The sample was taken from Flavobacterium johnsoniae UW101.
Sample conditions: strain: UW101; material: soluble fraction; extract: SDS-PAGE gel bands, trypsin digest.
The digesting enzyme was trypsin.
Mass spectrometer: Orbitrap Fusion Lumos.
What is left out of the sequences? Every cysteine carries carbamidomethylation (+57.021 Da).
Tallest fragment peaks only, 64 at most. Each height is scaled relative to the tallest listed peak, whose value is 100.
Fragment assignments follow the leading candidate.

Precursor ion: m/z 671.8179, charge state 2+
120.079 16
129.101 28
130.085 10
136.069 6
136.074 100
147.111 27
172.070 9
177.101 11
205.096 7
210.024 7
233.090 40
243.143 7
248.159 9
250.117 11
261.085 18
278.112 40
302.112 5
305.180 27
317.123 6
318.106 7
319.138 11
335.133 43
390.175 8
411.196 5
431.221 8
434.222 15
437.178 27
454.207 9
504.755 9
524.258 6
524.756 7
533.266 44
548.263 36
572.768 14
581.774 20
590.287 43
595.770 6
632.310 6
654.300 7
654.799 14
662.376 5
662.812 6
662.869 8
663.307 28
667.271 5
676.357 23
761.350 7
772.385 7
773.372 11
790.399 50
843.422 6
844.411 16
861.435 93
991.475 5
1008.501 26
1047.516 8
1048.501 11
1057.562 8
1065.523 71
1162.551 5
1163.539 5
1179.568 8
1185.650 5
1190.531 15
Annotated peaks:
120.079: immonium F
129.101: y1-18
130.085: y1-17
136.074: immonium Y
147.111: y1
172.070: internal NG
177.101: internal GF-28
205.096: internal GF
243.143: internal NK
248.159: y2
250.117: a2
261.085: b2-17
278.112: b2
305.180: y3
317.123: b3-18
318.106: b3-17
319.138: internal NGF
335.133: b3
390.175: internal NGFA
431.221: y8^2
434.222: y4
504.755: y9^2
524.258: y10-18^2
524.756: y10-17^2
533.266: y10^2
548.263: y5
581.774: y11-17^2
590.287: y11^2
662.812: precursor-18^2
663.307: precursor-17^2
676.357: y6
772.385: y7-18
773.372: y7-17
790.399: y7
843.422: y8-18
844.411: y8-17
861.435: y8
991.475: y9-17
1008.501: y9
1047.516: y10-18
1048.501: y10-17
1065.523: y10
1179.568: y11
Sequence: YNGFANKNEGTK (high, 99%)
Molecular formula: C58H87N17O20; Calculated mass: 1341.6313 Da; Precursor error: -7.5 ppm; Explained intensity: 82%; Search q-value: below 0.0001; Protein match: Beta-lactamase (Fjoh_4788, A5FAH8); Location: 96-107; Organism: Flavobacterium johnsoniae; Precursor neutral mass: 1341.621 Da